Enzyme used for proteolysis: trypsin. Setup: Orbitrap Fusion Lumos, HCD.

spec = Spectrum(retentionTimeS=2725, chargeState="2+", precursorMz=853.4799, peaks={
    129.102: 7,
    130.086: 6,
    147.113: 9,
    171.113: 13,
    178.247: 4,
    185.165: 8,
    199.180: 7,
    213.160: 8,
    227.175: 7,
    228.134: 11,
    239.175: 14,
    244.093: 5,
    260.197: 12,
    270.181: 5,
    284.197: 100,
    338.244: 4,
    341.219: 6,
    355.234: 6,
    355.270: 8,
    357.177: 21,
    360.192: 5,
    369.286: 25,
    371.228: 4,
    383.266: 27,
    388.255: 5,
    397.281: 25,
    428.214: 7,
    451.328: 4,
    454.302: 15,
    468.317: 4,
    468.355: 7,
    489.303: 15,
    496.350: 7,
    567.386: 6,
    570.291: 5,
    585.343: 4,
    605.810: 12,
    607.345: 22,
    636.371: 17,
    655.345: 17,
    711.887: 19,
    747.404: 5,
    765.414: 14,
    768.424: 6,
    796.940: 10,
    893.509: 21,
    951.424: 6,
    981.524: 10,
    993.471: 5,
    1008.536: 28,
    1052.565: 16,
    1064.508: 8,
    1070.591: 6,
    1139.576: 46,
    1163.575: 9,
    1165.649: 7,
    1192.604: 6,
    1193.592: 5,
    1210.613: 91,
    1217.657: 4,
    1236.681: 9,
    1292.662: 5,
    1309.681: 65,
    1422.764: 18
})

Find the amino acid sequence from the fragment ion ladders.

At charge 2+, a precursor m/z of 853.4799 gives a neutral mass of 1704.945 Da.

Stepping through the y ions from the C-terminus, beginning from water plus a proton (19.018):
y1 147.113: +128.095 = K
y2 260.197: +113.084 = L/I
y3 388.255: +128.058 = Q
y4 489.303: +101.048 = T
y5 636.371: +147.068 = F
y6 765.414: +129.043 = E
y7 893.509: +128.095 = K
y8 1008.536: +115.027 = D
y9 1139.576: +131.040 = M
y10 1210.613: +71.037 = A
y11 1309.681: +99.068 = V
y12 1422.764: +113.083 = L/I
Remainder from the last y ion to MH+: 283.19 = a gap of unknown composition

The b series is read from the N-terminus and starts from a proton (1.007):
b2 171.113: +170.106 = a gap that could be A + V, or G + L/I
b3 284.197: +113.084 = L/I
b4 397.281: +113.084 = L/I
b5 496.350: +99.069 = V
b6 567.386: +71.036 = A
b? 1070.591: +503.205 = a gap of unknown composition
b? 1217.657: +147.066 = F

Result: <gap 170.106>LLVAMDKEFTQLK, incomplete where a mass is shown. Read L as L or I.

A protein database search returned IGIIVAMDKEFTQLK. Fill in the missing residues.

- IG: calculated 170.106, observed 170.106
The whole peptide comes to 1704.948 Da, against 1704.945 measured.

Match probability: 0.99
Labelled peaks: 147.113: y1+, 260.197: y2+, 388.255: y3+, 489.303: y4+, 636.371: y5+, 765.414: y6+, 893.509: y7+, 1008.536: y8+, 1139.576: y9+, 570.291: y9++, 1210.613: y10+, 605.810: y10++, 1309.681: y11+, 655.345: y11++, 1422.764: y12+, 711.887: y12++, 768.424: y13++, 796.940: y14++, 171.113: b2+, 284.197: b3+, 397.281: b4+, 496.350: b5+, 567.386: b6+, 1070.591: b10+, 1217.657: b11+, 129.102: y1-H2O+, 130.086: y1-NH3+, 371.228: y3-NH3+, 747.404: y6-H2O+, 1192.604: y10-H2O+, 1193.592: y10-NH3+, 1292.662: y11-NH3+, 369.286: a4+, 468.355: a5+, 185.165: internal IV-CO, 199.180: internal II-CO, 213.160: internal IV, 227.175: internal II, 383.266: internal GIIV